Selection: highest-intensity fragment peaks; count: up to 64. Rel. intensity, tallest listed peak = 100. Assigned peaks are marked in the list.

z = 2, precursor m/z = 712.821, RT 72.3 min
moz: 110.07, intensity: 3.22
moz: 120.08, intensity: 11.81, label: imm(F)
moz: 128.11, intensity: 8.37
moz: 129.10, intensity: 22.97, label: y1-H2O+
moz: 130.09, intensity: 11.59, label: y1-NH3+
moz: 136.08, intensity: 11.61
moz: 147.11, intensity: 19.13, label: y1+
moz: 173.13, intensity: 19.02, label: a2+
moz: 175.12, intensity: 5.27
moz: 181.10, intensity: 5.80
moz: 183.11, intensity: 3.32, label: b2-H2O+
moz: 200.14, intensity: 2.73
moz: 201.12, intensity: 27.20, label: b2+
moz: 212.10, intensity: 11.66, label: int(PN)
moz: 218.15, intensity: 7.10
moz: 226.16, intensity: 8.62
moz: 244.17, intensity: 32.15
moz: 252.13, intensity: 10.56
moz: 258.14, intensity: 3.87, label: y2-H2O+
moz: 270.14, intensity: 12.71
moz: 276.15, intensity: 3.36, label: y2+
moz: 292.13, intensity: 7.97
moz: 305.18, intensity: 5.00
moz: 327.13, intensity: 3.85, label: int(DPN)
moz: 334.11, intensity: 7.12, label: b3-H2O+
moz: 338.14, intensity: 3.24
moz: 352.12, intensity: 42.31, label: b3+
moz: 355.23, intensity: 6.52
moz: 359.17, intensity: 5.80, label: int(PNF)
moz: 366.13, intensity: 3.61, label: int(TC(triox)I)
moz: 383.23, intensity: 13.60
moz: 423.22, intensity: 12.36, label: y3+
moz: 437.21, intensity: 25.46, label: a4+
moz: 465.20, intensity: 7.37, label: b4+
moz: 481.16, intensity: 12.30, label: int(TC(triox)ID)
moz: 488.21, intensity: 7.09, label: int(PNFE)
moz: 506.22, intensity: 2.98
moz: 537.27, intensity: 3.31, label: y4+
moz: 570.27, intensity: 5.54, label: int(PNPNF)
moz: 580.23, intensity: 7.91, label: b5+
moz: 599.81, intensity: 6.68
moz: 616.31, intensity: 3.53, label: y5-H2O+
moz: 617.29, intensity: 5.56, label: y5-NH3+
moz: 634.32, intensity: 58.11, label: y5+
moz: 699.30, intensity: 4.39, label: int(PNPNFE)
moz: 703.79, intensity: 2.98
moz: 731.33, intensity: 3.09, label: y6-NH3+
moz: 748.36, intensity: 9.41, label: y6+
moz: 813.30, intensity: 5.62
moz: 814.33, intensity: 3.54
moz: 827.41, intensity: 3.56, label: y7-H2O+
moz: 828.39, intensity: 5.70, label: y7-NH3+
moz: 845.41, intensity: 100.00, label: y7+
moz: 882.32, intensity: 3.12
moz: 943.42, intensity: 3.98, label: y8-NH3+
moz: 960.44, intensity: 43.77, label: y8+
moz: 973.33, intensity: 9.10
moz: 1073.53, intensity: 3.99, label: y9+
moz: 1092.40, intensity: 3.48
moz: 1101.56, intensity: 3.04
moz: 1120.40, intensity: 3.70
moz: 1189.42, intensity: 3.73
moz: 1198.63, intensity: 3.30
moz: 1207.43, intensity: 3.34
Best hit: VTC(triox)IDPNPNFEK (strong, 90%)
Chemical formula: C60H93N15O23S | Theoretical neutral mass: 1423.6289 Da | Backbone bonds with an ion: 10 of 11 | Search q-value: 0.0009 | Measured neutral mass: 1423.627 Da

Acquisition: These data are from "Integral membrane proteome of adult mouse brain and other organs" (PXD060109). Material from Mus musculus was analysed. Conditions of this sample: genotype: wild type; material: kidney; extract: integral membrane fraction (carbonate-extracted); time: adult. The peptides result from digestion with trypsin.